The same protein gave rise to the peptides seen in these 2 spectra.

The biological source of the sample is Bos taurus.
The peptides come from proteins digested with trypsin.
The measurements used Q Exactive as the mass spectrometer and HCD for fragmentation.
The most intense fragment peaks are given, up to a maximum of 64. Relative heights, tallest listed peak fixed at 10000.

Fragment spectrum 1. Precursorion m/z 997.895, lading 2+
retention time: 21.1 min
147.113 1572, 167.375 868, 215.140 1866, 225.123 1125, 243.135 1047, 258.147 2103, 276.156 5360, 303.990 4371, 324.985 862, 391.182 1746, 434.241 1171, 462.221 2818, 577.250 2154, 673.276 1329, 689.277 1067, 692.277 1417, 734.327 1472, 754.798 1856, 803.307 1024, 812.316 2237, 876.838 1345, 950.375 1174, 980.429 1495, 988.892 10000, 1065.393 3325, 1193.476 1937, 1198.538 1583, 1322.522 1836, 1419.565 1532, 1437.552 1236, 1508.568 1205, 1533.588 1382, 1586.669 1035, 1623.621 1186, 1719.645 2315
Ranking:
#1 ELEDADEKDEEDDADEK 99%
Identified fragments: 147.113 -> y1; 276.156 -> y2; 391.182 -> y3; 462.221 -> y4; 577.250 -> y5; 692.277 -> y6; 950.375 -> y8; 1065.393 -> y9; 1193.476 -> y10; 1322.522 -> y11; 1437.552 -> y12; 754.798 -> y13++; 1623.621 -> y14; 812.316 -> y14++; 876.838 -> y15++; 243.135 -> b2; 673.276 -> b6; 1533.588 -> b13; 1719.645 -> b15; 258.147 -> y2-H2O; 803.307 -> y7-H2O; 1419.565 -> y12-H2O; 225.123 -> b2-H2O; 215.140 -> a2; 988.892 -> precursor-H2O++

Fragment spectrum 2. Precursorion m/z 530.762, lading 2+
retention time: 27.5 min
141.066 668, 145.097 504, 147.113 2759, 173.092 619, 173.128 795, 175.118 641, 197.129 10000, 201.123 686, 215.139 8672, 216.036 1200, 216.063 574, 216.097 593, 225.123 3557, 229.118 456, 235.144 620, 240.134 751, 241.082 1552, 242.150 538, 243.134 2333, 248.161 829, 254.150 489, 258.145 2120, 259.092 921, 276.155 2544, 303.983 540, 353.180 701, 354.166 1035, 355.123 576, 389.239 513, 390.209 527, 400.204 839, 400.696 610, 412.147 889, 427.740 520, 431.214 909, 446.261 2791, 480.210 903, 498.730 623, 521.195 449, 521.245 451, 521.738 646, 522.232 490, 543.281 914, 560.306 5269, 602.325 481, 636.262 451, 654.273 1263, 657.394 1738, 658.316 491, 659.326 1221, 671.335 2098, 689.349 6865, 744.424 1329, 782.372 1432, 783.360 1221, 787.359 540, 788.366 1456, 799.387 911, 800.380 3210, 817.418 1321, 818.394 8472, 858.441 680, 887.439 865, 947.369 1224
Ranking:
#1 ELEENGLEK 99%
Identified fragments: 147.113 -> y1; 276.155 -> y2; 389.239 -> y3; 446.261 -> y4; 560.306 -> y5; 689.349 -> y6; 818.394 -> y7; 243.134 -> b2; 258.145 -> y2-H2O; 543.281 -> y5-NH3; 671.335 -> y6-H2O; 800.380 -> y7-H2O; 400.696 -> y7-H2O++; 225.123 -> b2-H2O; 354.166 -> b3-H2O; 654.273 -> b6-H2O; 215.139 -> a2; 241.082 -> internal-EE-H2O; 259.092 -> internal-EE

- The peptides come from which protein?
  17S U2 SnRNP complex component HTATSF1 (HTATSF1, A0A3Q1ML81).

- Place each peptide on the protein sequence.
  ELEENGLEK (581-589), ELEDADEKDEEDDADEK (672-688).

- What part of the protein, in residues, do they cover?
  covered=26; length=773 residues; coverage=3%